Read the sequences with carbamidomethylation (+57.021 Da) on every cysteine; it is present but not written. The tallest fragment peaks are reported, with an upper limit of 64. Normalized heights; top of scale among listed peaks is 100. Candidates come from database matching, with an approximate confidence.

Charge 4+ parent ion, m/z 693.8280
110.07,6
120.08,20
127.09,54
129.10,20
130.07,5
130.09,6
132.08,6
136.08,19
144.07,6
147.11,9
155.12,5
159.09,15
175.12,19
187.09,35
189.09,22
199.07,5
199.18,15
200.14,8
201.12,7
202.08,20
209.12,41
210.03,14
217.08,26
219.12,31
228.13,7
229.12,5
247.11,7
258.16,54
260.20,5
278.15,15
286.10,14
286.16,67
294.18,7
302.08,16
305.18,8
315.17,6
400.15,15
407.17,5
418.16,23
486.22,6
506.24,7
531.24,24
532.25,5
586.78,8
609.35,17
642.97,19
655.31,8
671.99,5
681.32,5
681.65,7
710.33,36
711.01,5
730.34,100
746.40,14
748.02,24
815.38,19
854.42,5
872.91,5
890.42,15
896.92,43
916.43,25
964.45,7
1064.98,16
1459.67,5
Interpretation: DTSNILSDFGWNLHHSSDHPHSLR
Probability: 0.99
PTMs: none
Formula: C120H174N38O39
Precursor error: +1.0 ppm
Intensity explained: 34%
Bond coverage: 12 of 23
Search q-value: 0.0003
Residues whose order the peaks leave open: D1-T2, S3-N4, G10-L13, H15-D18, P20-L23
Identified fragments: y1 (175.12) | y5 (609.35) | y5^2 (305.18) | y6 (746.40) | y10^2 (586.78) | y11^2 (655.31) | y15^2 (890.42) | y16^3 (642.97) | y17^3 (681.32) | y18^2 (1064.98) | y18^3 (710.33) | y19^3 (748.02) | b2 (217.08) | b4 (418.16) | b5 (531.24) | b2-18 (199.07) | b3-18 (286.10) | b4-18 (400.15) | a2 (189.09) | int SNI (315.17) | imm(H) (110.07) | imm(F) (120.08) | imm(W) (159.09) | y17^3 13C (681.65)

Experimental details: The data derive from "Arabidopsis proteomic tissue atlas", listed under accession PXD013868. Species of origin: Arabidopsis thaliana. Experimental condition: strain: Columbia-0; genotype: wild type. The protease used was trypsin. Fragment spectra were generated by HCD and measured on Q Exactive HF.